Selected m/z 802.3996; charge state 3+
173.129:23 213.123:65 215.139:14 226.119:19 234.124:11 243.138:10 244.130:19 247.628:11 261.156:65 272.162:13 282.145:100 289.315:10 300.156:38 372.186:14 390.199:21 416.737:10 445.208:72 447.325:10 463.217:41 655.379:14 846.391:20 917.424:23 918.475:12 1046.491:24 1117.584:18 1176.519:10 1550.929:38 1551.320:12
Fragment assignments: 213.12 (b2); 243.14 (y4-H2O^2+); 244.13 (y2-NH3); 261.16 (y2); 272.16 (a3); 282.15 (b3-H2O); 300.16 (b3); 372.19 (y3-H2O); 390.20 (y3); 445.21 (b4-H2O); 463.22 (b4); 846.39 (y7); 917.42 (y8); 918.48 (b8); 1046.49 (y9); 1117.58 (b10)
Call: [+27.9949]-LASYLDKVQALEEANNDLENK
Assignment confidence: good
Modifications: formylation on the N-terminus | Calculated mass: 2404.1758 Da | Error: +0.5 ppm | Protein: Keratin, type I cytoskeletal 9 (KRT9, P35527) | Observed mass: 2404.177 Da | Order not fixed by the main ion series: L1-A2, L5-V8, Q9-A10, L11-E12, N15-L18, N20-K21

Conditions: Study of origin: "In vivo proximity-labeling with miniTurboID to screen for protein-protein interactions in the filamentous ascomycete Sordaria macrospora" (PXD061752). The origin of the sample is Sordaria macrospora. Enzyme used for proteolysis: trypsin. Spectra from Q Exactive HF. These are deconvoluted peaks, so an ion of higher charge, the precursor included, can appear at its 1+ m/z.